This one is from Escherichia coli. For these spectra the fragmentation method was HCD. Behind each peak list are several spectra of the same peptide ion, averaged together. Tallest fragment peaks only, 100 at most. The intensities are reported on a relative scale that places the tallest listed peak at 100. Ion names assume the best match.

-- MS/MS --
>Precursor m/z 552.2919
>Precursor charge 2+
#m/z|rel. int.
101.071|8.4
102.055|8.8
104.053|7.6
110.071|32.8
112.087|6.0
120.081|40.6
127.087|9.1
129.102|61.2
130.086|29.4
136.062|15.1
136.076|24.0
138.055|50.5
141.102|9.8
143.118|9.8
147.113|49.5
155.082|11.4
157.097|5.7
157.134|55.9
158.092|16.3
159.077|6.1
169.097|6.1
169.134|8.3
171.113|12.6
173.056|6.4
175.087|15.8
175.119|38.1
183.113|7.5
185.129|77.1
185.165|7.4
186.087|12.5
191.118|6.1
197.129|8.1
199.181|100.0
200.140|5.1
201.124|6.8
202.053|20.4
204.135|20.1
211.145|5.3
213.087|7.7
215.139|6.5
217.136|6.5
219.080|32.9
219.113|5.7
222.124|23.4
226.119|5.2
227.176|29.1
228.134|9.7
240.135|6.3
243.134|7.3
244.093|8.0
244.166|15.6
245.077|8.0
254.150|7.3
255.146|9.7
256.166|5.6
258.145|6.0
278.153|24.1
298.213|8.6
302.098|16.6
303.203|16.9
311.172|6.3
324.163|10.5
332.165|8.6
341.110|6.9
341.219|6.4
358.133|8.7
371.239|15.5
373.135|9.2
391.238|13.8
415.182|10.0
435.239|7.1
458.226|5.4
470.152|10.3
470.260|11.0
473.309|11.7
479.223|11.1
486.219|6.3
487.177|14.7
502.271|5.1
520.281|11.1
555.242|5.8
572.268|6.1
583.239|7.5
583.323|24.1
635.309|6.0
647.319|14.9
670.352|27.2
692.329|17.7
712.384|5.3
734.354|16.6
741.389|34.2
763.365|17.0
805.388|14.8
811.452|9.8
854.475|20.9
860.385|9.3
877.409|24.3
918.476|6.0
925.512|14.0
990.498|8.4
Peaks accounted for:
ion	m/z
y1	147.113
y2	278.153
y3	391.238
y4	520.281
y5	635.309
y6	692.329
y7	763.365
y8	877.409
y9	990.498
b2	227.176
b3	341.219
y1-H2O	129.102
y1-NH3	130.086
y4-H2O	502.271
y8-NH3	860.385
a2	199.181
int AGD	244.093
int GDE	302.098
int NAGD	358.133
int AGDE	373.135
int GDEL	415.182
imm(E)	102.055
imm(M)	104.053
Top candidate: LLNAGDELMK
Assignment confidence: 99%
Modifications: none | Monoisotopic mass: 1102.5692 Da